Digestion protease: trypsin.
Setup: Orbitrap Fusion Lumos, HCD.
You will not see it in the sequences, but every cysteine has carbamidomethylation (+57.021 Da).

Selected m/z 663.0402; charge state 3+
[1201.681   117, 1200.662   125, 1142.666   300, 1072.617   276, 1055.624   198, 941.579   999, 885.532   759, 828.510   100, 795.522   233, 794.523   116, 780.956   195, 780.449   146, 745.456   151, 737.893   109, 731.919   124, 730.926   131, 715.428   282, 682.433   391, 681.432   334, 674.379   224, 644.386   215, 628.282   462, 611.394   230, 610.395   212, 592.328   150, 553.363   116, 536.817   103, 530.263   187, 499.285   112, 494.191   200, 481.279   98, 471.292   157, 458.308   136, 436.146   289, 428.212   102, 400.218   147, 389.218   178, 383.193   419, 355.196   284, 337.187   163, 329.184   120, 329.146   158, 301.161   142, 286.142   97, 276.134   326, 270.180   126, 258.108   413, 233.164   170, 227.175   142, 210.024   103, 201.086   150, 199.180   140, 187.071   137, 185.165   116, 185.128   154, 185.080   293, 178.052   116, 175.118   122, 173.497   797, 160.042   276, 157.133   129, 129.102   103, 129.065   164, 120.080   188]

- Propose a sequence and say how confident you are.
  AGEAVVLFQMPVSELLKR, probability 0.99

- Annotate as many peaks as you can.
  120.08 = immonium F; 129.07 = b2; 175.12 = y1; 258.11 = b3; 270.18 = int(AVV); 329.15 = b4; 389.22 = int(LFQ); 400.22 = a5; 428.21 = b5; 471.29 = y8++; 536.82 = y9++; 592.33 = y10-NH3++; 674.38 = y11++; 730.93 = y12++; 745.46 = y6; 780.45 = y13++; 780.96 = y13++ iso1; 941.58 = y8; 1072.62 = y9; 1200.66 = y10
Probable second peptide in the scan: IASGLGLAWIIGR (2+, m/z 663.90): 185.13 = b2; 329.18 = b4; 458.31 = y4; 499.29 = b6; 644.39 = y5; 715.43 = y6; 828.51 = y7; 885.53 = y8; 1142.67 = y11